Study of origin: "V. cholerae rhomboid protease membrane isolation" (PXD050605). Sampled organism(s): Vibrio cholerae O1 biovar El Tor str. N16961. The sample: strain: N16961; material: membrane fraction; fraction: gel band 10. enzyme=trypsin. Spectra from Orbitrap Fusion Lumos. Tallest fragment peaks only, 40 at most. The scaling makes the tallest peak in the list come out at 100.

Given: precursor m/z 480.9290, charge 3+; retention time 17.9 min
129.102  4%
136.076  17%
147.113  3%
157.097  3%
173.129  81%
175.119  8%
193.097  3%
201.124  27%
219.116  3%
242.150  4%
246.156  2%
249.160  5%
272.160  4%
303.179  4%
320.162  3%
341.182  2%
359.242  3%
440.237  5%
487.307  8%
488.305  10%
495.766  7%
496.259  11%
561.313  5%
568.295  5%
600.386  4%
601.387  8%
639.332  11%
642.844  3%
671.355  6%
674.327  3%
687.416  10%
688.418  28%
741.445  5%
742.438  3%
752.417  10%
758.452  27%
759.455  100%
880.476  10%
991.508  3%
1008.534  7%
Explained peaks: {"y1": 175.12, "y2": 303.18, "y3": 440.24, "y4": 568.30, "y5": 639.33, "y6": 752.42, "y7": 880.48, "y8": 1008.53, "y10 2+": 642.84, "y11 2+": 671.36, "b2": 157.10, "b3": 320.16, "y8-NH3": 991.51, "y8-NH3 2+": 496.26, "a2": 129.10, "immonium Y": 136.08}
Best hit: VGYIQQLAQHQR
Reliability: very strong, 99%
Formula: C63H101N21O18
Monoisotopic mass: 1439.7633 Da
Precursor mass error: +1.3 ppm
Backbone bonds with an ion: 11 of 11
Organism: Vibrio cholerae
Precursor neutral mass: 1439.765 Da
Likely co-fragmented peptide: SIASIQLAR/2 at m/z 479.79, with b2 201.12, y2 246.16, b3 272.16, y3 359.24, y5 600.39, y6 687.42, y7 758.45